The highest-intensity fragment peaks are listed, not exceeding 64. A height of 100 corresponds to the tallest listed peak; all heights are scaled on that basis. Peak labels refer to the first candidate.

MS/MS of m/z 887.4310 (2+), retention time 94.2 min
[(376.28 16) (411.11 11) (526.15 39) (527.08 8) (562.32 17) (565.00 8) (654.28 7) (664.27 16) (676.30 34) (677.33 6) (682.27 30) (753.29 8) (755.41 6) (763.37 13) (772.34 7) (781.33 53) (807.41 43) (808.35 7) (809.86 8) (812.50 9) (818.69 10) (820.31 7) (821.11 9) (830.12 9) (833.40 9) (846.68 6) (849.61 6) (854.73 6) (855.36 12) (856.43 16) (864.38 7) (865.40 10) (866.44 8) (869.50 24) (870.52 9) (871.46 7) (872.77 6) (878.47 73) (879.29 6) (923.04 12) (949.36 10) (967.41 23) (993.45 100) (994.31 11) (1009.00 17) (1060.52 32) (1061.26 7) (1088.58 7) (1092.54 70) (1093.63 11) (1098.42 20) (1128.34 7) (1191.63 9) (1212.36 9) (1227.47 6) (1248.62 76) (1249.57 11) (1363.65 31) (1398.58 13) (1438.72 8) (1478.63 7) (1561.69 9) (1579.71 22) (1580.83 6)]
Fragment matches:
376.28: y_1
411.11: b_4
526.15: b_5
527.08: b_5 isotope
562.32: y_2
654.28: a_7
664.27: b_7-H2O
676.30: y_3
677.33: y_3 isotope
682.27: b_7
753.29: a_8
763.37: b_8-H2O
781.33: b_8
807.41: y_4
808.35: y_4 isotope
809.86: y_12-H2O++
878.47: precursor-H2O++
949.36: b_9-H2O
967.41: b_9
993.45: y_5
994.31: y_5 isotope
1092.54: y_6
1093.63: y_6 isotope
1098.42: b_10
1191.63: y_7
1212.36: b_11
1248.62: y_8
1249.57: y_8 isotope
1363.65: y_9
1398.58: b_12
1478.63: y_10
1561.69: y_11-H2O
1579.71: y_11
1580.83: y_11 isotope
Likeliest peptide: HGTDDGVVWMNWK(+229.16)
ID confidence: very strong, 99%
Elemental formula: C77[13C]4H117N20[15N]O22S; Precursor error: -1.8 ppm; Bonds covered: 11 of 12; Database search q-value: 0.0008; From protein: Fibrinogen beta chain (FGB, P02675); Location: 459-471; Taxon: Homo sapiens; Order not shown by the fragments: H1-G2

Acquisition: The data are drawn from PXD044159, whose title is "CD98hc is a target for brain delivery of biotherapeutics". The sample was sourced from Homo sapiens. Proteins were cut into peptides with trypsin. How were the spectra acquired? On Orbitrap Fusion, using CID. Fragment m/z values are accurate only to about 0.5.